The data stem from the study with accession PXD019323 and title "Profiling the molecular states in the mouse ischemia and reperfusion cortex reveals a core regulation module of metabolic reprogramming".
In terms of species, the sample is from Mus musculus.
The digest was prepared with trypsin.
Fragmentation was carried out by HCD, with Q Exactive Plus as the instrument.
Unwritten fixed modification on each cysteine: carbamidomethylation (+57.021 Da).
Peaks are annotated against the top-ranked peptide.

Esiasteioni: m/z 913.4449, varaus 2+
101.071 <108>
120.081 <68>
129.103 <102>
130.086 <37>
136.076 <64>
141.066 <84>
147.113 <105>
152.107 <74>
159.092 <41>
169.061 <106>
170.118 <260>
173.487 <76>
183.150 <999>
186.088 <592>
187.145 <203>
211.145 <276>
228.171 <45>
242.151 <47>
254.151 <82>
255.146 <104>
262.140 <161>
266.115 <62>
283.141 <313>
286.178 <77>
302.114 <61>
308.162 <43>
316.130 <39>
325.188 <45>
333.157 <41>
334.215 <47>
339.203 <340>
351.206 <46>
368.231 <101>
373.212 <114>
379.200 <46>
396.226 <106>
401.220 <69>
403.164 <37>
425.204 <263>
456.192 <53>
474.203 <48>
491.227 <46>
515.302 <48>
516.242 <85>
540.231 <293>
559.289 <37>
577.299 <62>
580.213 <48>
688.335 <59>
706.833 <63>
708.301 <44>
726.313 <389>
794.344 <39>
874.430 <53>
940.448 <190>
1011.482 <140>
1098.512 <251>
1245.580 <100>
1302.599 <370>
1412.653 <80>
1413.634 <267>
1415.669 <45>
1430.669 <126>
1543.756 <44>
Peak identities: 101.071 [Imm-Q] | 120.081 [Imm-F] | 129.103 [y1-H2O] | 130.086 [y1-NH3] | 136.076 [Imm-Y] | 147.113 [y1] | 159.092 [Imm-W] | 169.061 [b2-NH3] | 183.150 [internal PI-CO] | 186.088 [b2] | 211.145 [internal PI] | 242.151 [internal IQ] | 255.146 [a3] | 262.140 [y2] | 266.115 [b3-NH3] | 283.141 [b3] | 286.178 [internal AK[hydroxyisobutyryl]] | 302.114 [internal WD] | 325.188 [internal NPI] | 333.157 [internal QGF] | 339.203 [internal PIQ] | 368.231 [a4] | 373.212 [internal SAK[hydroxyisobutyryl]] | 379.200 [b4-NH3] | 396.226 [b4] | 401.220 [internal K[hydroxyisobutyryl]W] | 425.204 [y3] | 540.231 [y4] | 559.289 [internal SAK[hydroxyisobutyryl]W] | 706.833 [y11-H2O²⁺] | 708.301 [y5-H2O] | 726.313 [y5] | 940.448 [y6] | 1011.482 [y7] | 1098.512 [y8] | 1245.580 [y9] | 1302.599 [y10] | 1412.653 [y11-H2O] | 1413.634 [y11-NH3] | 1430.669 [y11] | 1543.756 [y12]
What it could be: {"ANPIQGFSAK[hydroxyisobutyryl]WDYDK": 0.90}
Mods: hydroxyisobutyrylation on K10; Chemical formula: C84H120N20O26; Monoisotopic mass: 1824.8683 Da; Bonds covered: 13 of 14; Source protein: Cytochrome c oxidase subunit 4 isoform 1, mitochondrial (Cox4i1, P19783); Location: 150-164; Observed mass: 1824.875 Da